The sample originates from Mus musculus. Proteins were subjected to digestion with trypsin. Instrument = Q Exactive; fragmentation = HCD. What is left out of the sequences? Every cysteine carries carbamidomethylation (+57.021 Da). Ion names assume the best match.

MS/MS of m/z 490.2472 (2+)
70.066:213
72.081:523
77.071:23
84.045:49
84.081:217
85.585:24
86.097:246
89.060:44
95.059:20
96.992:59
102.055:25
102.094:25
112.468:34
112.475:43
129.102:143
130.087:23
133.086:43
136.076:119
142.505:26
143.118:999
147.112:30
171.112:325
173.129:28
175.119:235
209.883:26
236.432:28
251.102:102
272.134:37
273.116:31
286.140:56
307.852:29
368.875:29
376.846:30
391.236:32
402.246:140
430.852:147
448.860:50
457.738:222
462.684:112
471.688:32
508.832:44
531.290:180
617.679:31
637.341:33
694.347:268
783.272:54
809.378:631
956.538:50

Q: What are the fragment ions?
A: 175.12 y1 | 402.25 y3 | 531.29 y4 | 694.35 y5 | 809.38 y6 | 171.11 b2 | 286.14 b3 | 272.13 y2-NH3 | 143.12 a2 | 72.08 V immonium | 84.05 E-H2O immonium | 86.10 L/I immonium | 102.06 E immonium | 136.08 Y immonium

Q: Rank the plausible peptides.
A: AVDYELNR
Probability correct: 99%

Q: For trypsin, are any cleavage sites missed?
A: The peptide contains none.

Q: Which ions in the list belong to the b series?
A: b2 and b3.

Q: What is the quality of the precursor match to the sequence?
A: Error in ppm: +2.8 (calculated m/z 490.2458).